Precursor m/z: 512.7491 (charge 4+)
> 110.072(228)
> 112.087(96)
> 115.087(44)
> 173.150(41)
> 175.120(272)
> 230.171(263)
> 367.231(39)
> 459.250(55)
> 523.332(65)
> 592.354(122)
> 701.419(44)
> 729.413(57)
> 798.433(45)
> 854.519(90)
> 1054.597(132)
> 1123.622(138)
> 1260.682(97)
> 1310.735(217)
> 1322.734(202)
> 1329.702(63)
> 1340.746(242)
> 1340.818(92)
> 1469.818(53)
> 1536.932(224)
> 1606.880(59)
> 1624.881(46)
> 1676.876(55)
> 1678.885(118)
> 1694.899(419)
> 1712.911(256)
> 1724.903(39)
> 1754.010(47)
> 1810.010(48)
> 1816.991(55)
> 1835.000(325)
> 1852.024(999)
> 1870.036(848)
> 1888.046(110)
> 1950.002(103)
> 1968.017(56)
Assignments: imm. H at 110.072, imm. R-NH3 at 112.087, y1 at 175.120, whole tag at 230.171, b1 at 367.231, b2 at 523.332, b3-H3PO4 at 592.354, b4-H3PO4 at 729.413, y6 at 854.519, y8 at 1054.597, y9-H3PO4 at 1123.622, y10-H3PO4 at 1260.682
Proposed peptide: [+229.1629]-HRS[+79.9663]HS[+79.9663]AEGGK[+229.1629]HAR
Probability: 0.99
Runners-up: none in contention
Modified residues: a TMT 6/10/11-plex tag on the N-terminus, phosphorylation on S3, phosphorylation on S5 and a TMT 6/10/11-plex tag on K10; Theoretical neutral mass: 2046.9668 Da; Precursor mass error: +0.2 ppm; Backbone bonds with an ion: 5 of 12; From protein: Cyclin-dependent kinase 11B (CDK11B, P21127); Observed mass: 2046.967 Da

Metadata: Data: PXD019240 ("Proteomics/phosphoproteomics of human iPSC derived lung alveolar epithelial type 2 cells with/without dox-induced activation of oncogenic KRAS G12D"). Sample origin: Homo sapiens. The enzyme used for digestion was trypsin. Data acquired on Q Exactive HF-X. Multiply charged fragments may be listed at their singly charged m/z, since the data were charge-deconvoluted.